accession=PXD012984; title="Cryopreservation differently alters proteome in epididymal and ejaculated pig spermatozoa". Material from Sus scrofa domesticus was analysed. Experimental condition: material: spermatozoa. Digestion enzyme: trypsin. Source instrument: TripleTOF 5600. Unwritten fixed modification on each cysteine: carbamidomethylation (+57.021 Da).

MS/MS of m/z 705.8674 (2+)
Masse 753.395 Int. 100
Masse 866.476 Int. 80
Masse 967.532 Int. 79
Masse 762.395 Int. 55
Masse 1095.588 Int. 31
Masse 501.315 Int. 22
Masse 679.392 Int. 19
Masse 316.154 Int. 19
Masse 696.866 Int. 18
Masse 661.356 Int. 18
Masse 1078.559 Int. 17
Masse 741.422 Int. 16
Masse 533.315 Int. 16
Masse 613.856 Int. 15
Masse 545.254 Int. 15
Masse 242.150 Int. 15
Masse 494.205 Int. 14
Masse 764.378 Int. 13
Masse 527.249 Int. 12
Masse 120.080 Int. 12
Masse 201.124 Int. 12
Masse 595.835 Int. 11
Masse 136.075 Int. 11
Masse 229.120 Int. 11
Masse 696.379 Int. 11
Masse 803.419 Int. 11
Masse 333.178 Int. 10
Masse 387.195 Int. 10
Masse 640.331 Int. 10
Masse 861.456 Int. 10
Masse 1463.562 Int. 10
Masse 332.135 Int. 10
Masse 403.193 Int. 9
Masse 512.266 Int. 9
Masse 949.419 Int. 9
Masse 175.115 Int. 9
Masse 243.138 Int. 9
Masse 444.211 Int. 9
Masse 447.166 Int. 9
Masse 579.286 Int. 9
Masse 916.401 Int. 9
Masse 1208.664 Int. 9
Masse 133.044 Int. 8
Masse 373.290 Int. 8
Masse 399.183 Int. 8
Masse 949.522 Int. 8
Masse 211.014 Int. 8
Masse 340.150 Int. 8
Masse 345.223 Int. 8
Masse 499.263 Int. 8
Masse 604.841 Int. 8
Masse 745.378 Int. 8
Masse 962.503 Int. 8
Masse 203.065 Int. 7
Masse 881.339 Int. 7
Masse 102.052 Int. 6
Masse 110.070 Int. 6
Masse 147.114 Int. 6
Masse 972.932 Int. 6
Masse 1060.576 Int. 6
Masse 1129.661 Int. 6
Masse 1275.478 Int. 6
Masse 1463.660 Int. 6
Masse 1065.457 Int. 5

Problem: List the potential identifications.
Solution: SDLQTLGYCLLK
Assignment confidence: 99%

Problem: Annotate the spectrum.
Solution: 753.395 = y6+, 866.476 = y7+, 967.532 = y8+, 1095.588 = y9+, 316.154 = b3+, 696.866 = p-H2O++, 1078.559 = y9-NH3+, 533.315 = y4+, 545.254 = b5+, 242.150 = int LQ, 494.205 = int LGYC, 527.249 = b5-H2O+, 201.124 = int DL-CO, 595.835 = y10-H2O++, 136.075 = imm(Y), 229.120 = int DL, 696.379 = y5+, 640.331 = b6-H2O+, 444.211 = b4+, 1208.664 = y10+, 133.044 = imm(C(cam)), 949.522 = y8-H2O+, 604.841 = y10++, 203.065 = b2+, 147.114 = y1+

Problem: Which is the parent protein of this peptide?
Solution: Serine/threonine-protein kinase VRK3 (VRK3, A0A4X1VWU6), residues 363 to 374; number of other genes with the same peptide: 3.

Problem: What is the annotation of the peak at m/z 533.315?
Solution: That's y4+ at m/z 533.315, in other words the last 4 residues (CLLK), charge 1+.